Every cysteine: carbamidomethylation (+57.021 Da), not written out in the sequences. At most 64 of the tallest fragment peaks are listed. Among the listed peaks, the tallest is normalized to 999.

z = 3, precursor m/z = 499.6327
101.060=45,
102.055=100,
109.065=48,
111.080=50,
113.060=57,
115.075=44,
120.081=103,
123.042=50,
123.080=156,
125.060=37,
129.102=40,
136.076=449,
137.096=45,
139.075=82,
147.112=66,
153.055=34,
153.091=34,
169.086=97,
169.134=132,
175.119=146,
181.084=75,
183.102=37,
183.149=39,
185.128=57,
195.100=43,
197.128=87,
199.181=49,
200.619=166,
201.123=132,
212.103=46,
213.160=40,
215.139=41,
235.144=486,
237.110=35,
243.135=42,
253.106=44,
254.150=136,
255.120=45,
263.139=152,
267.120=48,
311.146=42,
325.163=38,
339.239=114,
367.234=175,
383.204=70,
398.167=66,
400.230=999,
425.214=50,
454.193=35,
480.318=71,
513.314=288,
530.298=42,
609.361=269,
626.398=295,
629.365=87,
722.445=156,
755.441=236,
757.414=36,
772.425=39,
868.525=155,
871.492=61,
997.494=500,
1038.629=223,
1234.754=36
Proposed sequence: YVPVGLLEIIPQR
Confidence: 99%
PTMs: none; Chemical formula: C71H117N17O18; Calculated mass: 1495.8762 Da; Precursor mass error: +0.0 ppm; Explained intensity: 64%; Backbone bonds with an ion: 8 of 12; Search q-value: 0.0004; Precursor neutral mass: 1495.876 Da; Order not shown by the fragments: Y1-V2, P3-V4, G5-L6, P11-Q12
Fragment annotation:
  102.06 imm(E)
  136.08 imm(Y)
  169.13 int VP-CO
  175.12 y1
  197.13 int VP
  200.62 y3 2+
  215.14 int LE-CO
  235.14 a2
  243.14 int LE
  254.15 int PVG
  263.14 b2
  367.23 int PVGL
  383.20 y3-NH3
  400.23 y3
  480.32 int PVGLL
  513.31 y4
  609.36 int PVGLLE
  626.40 y5
  629.37 b6
  755.44 y6
  868.53 y7
  871.49 b8
  1038.63 y9
  1234.75 y11

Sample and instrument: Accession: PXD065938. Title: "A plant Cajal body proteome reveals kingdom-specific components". Organism(s): Nicotiana benthamiana. Conditions of this sample: material: leaf nuclear fractions and isolated Cajal bodies; extract: fluorescence-activated sorted nuclei and particles, crosslink reversed; method: label-free, Orbitrap Exploris 480, top20 HCD; pooled peak list. Cleavage enzyme: trypsin. Note that fragments of known charge are reported as if singly charged.